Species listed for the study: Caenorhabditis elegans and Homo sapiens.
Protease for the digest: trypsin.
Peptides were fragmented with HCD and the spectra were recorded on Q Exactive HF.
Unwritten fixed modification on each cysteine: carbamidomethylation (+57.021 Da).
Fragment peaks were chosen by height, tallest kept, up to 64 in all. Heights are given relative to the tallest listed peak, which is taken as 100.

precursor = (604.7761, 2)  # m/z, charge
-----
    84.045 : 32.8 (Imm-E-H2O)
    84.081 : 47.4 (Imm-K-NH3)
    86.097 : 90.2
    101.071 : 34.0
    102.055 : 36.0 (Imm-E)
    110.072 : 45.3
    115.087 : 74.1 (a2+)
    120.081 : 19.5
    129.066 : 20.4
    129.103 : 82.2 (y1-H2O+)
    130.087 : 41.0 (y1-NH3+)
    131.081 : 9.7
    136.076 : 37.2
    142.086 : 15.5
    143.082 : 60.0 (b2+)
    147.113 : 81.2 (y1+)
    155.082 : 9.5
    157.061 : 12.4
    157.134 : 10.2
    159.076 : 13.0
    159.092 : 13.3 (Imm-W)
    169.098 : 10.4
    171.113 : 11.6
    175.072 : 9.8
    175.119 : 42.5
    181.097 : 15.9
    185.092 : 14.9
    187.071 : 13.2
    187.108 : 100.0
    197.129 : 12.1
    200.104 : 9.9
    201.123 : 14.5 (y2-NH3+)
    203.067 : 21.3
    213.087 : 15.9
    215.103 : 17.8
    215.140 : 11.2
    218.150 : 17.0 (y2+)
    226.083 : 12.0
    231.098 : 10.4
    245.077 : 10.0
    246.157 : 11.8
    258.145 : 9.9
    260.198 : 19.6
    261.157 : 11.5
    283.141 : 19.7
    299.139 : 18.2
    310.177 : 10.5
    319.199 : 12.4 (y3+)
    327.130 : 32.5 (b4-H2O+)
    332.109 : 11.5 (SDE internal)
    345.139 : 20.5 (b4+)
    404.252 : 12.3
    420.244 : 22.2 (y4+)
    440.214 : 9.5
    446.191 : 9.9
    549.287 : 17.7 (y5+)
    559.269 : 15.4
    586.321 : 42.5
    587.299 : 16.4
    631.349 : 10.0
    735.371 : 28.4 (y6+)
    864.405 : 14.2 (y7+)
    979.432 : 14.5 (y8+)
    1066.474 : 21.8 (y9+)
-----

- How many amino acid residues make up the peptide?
  Residues: 11.

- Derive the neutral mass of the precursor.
  That works out to 1207.538 Da: (m/z − 1.00728) × 2.

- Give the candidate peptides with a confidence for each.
  AASDEWETTAK, near certain, 99%

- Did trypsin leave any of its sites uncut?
  The peptide contains none.

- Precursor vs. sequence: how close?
  +1.6 ppm, based on a calculated m/z of 604.7751.